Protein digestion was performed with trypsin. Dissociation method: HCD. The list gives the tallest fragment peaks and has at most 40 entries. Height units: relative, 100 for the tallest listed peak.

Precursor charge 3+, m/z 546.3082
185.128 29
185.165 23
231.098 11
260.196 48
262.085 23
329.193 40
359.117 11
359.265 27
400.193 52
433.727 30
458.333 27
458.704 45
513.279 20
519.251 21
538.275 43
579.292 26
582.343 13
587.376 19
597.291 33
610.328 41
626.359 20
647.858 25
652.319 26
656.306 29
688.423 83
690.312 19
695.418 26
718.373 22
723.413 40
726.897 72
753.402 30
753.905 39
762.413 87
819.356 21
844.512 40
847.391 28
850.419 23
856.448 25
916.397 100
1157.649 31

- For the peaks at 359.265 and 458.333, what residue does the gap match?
  A difference of 99.068 is observed; it matches valine (V), residue mass 99.068.

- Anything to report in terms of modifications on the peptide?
  Yes, deamidation on Q12.

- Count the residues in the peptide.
  The peptide is 16 residues long.

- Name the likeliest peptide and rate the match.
  IATGHGQQGVTQ(deam)VVLK [high]

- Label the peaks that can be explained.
  m/z 185.13: b2
m/z 231.10: internal TQ(deam)
m/z 260.20: y2
m/z 359.27: y3
m/z 458.33: y4
m/z 587.38: y5
m/z 647.86: y12++
m/z 688.42: y6
m/z 718.37: y14-NH3++
m/z 726.90: y14++
m/z 753.40: y15-H2O++
m/z 753.91: y15-NH3++
m/z 762.41: y15++
m/z 844.51: y8
m/z 850.42: b9
m/z 1157.65: y11